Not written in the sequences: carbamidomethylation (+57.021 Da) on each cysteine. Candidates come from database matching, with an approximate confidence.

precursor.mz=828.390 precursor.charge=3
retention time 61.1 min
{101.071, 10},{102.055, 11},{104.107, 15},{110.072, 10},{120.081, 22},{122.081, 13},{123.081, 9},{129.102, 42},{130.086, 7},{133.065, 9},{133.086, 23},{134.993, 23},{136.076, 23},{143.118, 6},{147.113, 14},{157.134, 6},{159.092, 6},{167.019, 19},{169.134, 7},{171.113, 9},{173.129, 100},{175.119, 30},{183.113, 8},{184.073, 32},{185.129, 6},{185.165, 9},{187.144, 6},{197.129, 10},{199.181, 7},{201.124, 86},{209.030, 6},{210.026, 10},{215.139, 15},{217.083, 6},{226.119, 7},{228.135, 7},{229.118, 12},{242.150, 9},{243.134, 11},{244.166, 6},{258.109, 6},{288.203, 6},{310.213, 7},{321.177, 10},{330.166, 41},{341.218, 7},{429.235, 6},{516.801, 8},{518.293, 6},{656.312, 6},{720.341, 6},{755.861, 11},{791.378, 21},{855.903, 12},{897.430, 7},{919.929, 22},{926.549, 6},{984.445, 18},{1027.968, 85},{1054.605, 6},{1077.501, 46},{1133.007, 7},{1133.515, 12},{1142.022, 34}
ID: SLEVSEQEAAQREESYEETIR 99%
Share of listed intensity explained: 64%
Labelled peaks:
{101.071, 10} imm Q,{102.055, 11} imm E,{104.107, 15} n/a,{110.072, 10} n/a,{120.081, 22} n/a,{122.081, 13} n/a,{123.081, 9} n/a,{129.102, 42} n/a,{130.086, 7} n/a,{133.065, 9} n/a,{133.086, 23} n/a,{134.993, 23} n/a,{136.076, 23} imm Y,{143.118, 6} n/a,{147.113, 14} n/a,{157.134, 6} n/a,{159.092, 6} n/a,{167.019, 19} n/a,{169.134, 7} n/a,{171.113, 9} n/a,{173.129, 100} a2,{175.119, 30} y1,{183.113, 8} b2-H2O,{184.073, 32} n/a,{185.129, 6} n/a,{185.165, 9} n/a,{187.144, 6} int. TI-CO,{197.129, 10} int. TI-H2O,{199.181, 7} n/a,{201.124, 86} b2,{209.030, 6} n/a,{210.026, 10} n/a,{215.139, 15} int. TI,{217.083, 6} int. SE,{226.119, 7} n/a,{228.135, 7} n/a,{229.118, 12} int. EV,{242.150, 9} n/a,{243.134, 11} int. LE,{244.166, 6} n/a,{258.109, 6} int. EQ,{288.203, 6} y2,{310.213, 7} n/a,{321.177, 10} n/a,{330.166, 41} b3,{341.218, 7} n/a,{429.235, 6} b4,{516.801, 8} n/a,{518.293, 6} y4,{656.312, 6} y10++,{720.341, 6} y11++,{755.861, 11} y12++,{791.378, 21} y13++,{855.903, 12} y14++,{897.430, 7} y7,{919.929, 22} y15++,{926.549, 6} n/a,{984.445, 18} y16++,{1027.968, 85} y17++,{1054.605, 6} n/a,{1077.501, 46} y18++,{1133.007, 7} y19-H2O++,{1133.515, 12} y19-NH3++,{1142.022, 34} y19++

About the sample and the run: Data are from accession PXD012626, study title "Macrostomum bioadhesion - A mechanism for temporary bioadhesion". The material is from Macrostomum lignano. Sample conditions: strain: DV1. Enzyme: trypsin. MS2 spectra: HCD, acquired on Q Exactive.